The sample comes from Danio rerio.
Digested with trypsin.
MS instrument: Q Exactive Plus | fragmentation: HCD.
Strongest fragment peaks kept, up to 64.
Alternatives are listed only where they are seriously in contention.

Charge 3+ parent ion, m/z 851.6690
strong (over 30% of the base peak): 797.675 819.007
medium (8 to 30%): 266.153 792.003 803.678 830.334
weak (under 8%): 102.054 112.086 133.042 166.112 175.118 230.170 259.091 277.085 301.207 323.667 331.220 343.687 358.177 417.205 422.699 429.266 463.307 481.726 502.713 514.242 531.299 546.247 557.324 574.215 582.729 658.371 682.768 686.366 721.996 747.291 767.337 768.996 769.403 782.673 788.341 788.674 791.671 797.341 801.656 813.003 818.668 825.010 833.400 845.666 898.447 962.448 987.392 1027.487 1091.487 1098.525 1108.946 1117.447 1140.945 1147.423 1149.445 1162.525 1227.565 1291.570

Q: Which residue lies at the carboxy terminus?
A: Arginine [R].

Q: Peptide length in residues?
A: Peptide length = 18 residues.

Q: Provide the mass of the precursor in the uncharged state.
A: With 1.00728 as the proton mass, (m/z − 1.00728) × 3 = 2551.985 Da.

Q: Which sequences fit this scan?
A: [+229.1629]-AQQEM[+15.9949]EEAEC[+57.0215]C[+57.0215]ES[+79.9663]DAERR 99%

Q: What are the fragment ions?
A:
175.118 → y1
331.220 → y2
166.112 → y2²⁺
531.299 → y4
266.153 → y4²⁺
323.667 → y5²⁺
301.207 → b1
429.266 → b2
557.324 → b3
686.366 → b4
833.400 → b5
962.448 → b6
1091.487 → b7
1162.525 → b8
1291.570 → b9
358.177 → y6-H3PO4²⁺
422.699 → y7-H3PO4²⁺
502.713 → y8-H3PO4²⁺
582.729 → y9-H3PO4²⁺
682.768 → y11-H3PO4²⁺
747.291 → y12-H3PO4²⁺
769.403 → b5-CH4SO
898.447 → b6-CH4SO
1027.487 → b7-CH4SO
1098.525 → b8-CH4SO
1227.565 → b9-CH4SO
1140.945 → b17-H3PO4²⁺
658.371 → a4
819.007 → parent-H3PO4³⁺
830.334 → parent-CH4SO³⁺
845.666 → parent-H2O³⁺
102.054 → imm E
112.086 → imm R-NH3
133.042 → imm C(cam)
230.170 → intact tag

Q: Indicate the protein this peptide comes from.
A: Bile salt export pump (abcb11b, A0A8M1RNN7), residues 679 to 696.

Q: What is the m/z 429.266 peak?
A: Assignment for m/z 429.266: b2, i.e. the first 2 residues (AQ), charge 1+.

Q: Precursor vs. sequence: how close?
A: The m/z should be 851.6679 in theory, so the error is +1.3 ppm.

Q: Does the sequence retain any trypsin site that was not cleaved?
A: Missed cleavages: 1; C-terminal to R17.